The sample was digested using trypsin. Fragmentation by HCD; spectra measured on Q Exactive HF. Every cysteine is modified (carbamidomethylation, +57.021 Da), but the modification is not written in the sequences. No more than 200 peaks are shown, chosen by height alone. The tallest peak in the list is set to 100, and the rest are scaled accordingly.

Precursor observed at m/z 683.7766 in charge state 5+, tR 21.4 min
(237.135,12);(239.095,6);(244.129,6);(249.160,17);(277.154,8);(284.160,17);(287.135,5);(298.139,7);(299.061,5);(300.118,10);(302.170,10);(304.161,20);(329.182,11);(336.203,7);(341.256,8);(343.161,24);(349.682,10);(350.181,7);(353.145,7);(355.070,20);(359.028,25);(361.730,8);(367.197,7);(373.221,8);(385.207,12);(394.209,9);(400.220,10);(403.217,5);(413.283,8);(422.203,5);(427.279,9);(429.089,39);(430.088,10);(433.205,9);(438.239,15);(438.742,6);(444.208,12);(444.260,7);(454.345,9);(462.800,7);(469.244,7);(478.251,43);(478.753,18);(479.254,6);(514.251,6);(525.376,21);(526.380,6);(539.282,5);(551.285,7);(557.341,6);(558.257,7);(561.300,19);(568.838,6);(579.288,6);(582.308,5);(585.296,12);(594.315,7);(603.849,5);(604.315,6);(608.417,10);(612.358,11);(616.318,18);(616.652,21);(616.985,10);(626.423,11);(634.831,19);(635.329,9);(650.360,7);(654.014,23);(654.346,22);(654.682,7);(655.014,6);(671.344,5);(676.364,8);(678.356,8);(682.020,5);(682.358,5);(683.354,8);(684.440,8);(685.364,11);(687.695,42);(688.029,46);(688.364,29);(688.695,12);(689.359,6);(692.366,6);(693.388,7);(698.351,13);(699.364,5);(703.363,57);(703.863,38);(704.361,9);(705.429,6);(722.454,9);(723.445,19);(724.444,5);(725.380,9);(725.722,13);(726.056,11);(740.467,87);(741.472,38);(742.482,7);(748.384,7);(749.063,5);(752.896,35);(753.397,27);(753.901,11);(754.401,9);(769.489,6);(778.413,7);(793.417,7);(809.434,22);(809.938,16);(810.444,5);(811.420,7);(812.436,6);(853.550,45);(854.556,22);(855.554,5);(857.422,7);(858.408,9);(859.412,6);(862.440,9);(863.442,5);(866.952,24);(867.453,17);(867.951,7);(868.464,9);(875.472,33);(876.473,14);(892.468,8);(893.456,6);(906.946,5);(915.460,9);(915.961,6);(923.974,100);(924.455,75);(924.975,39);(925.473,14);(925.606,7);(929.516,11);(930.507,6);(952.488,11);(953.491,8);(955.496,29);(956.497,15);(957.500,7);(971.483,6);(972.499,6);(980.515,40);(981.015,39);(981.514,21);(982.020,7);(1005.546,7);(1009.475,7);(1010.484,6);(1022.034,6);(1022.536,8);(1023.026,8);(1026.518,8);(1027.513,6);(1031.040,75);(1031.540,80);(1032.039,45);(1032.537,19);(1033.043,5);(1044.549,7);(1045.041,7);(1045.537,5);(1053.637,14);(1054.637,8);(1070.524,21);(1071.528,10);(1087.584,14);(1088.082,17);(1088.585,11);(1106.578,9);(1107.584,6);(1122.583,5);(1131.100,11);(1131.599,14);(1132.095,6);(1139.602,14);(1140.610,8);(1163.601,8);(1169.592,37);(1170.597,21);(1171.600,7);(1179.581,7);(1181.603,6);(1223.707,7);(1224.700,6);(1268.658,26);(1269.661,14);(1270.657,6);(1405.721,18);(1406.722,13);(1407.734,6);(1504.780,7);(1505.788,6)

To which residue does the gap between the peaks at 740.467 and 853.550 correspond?
They sit 113.083 apart, and that matches leucine or isoleucine (L/I) (residue mass 113.084).

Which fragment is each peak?
304.161 y2 +ER, 433.205 y3 +E, 561.300 y4 +K, 698.351 y5 +H, 349.682 y5^2+, 955.496 y8 +SGL, 478.251 y8^2+, 1070.524 y9 +D, 1169.592 y10 +V, 585.296 y10^2+, 1268.658 y11 +V, 634.831 y11^2+, 1405.721 y12 +H, 703.363 y12^2+, 469.244 y12^3+, 1504.780 y13 +V, 752.896 y13^2+, 809.434 y14^2+ +I, 866.952 y15^2+ +D, 923.974 y16^2+ +N, 616.318 y16^3+, 980.515 y17^2+ +I, 654.014 y17^3+, 1031.040 y18^2+ +T, 687.695 y18^3+, 1087.584 y19^2+ +I, 1131.100 y20^2+ +S, 892.468 y24^3+, 341.256 b3 +KIV, 525.376 b5 +LA, 626.423 b6 +T, 740.467 b7 +N, 853.550 b8 +I, 427.279 b8^2+, 462.800 b9^2+ +A, 1053.637 b10 +E, 287.135 y2-NH3, 915.460 y16-NH3^2+, 1022.034 y18-H2O^2+, 1122.583 y20-NH3^2+, 608.417 b6-H2O, 722.454 b7-H2O, 723.445 b7-NH3, 361.730 b7-H2O^2+, 568.838 b11-H2O^2+, 1223.707 b12-H2O, 612.358 b12-H2O^2+, 237.135 int VH, 284.160 int TSI-H2O, 302.170 int TSI, 329.182 int TNI, 336.203 int VHV, 343.161 int IND, 400.220 int LATN, 403.217 int TSIT, 444.208 int TIND, 350.181 y5^2+ 13C, 478.753 y8^2+ 13C, 479.254 y8^2+ 13C2, 526.380 b5 13C, 616.652 y16^3+ 13C, 616.985 y16^3+ 13C2, 635.329 y11^2+ 13C, 654.346 y17^3+ 13C, 654.682 y17^3+ 13C2, 655.014 y17^3+ 13C3, 688.029 y18^3+ 13C, 688.364 y18^3+ 13C2, 688.695 y18^3+ 13C3, 703.863 y12^2+ 13C, 704.361 y12^2+ 13C2, 724.444 b7-NH3 13C, 741.472 b7 13C, 742.482 b7 13C2, 753.397 y13^2+ 13C, 753.901 y13^2+ 13C2, 754.401 y13^2+ 13C3, 809.938 y14^2+ 13C, 810.444 y14^2+ 13C2, 854.556 b8 13C, 855.554 b8 13C2, 867.453 y15^2+ 13C, 867.951 y15^2+ 13C2, 915.961 y16-NH3^2+ 13C, 956.497 y8 13C, 957.500 y8 13C2, 981.015 y17^2+ 13C, 981.514 y17^2+ 13C2, 982.020 y17^2+ 13C3, 1022.536 y18-H2O^2+ 13C, 1031.540 y18^2+ 13C, 1032.039 y18^2+ 13C2, 1032.537 y18^2+ 13C3, 1054.637 b10 13C, 1071.528 y9 13C, 1088.082 y19^2+ 13C, 1088.585 y19^2+ 13C2, 1131.599 y20^2+ 13C, 1132.095 y20^2+ 13C2, 1170.597 y10 13C, 1171.600 y10 13C2, 1224.700 b12-H2O 13C, 1269.661 y11 13C, 1270.657 y11 13C2, 1406.722 y12 13C, 1407.734 y12 13C2, 1505.788 y13 13C

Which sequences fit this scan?
1. KIVLATNIAETSITINDIVHVVDSGLHKEER | 99%

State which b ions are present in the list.
b3, b5, b6, b7, b8, b9 and b10.

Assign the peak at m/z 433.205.
For m/z 433.205, the assignment is y3: the last 3 residues (EER), charge 1+.

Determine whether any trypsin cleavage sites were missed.
Cleavage did not occur after K1 and K28; the total is 2.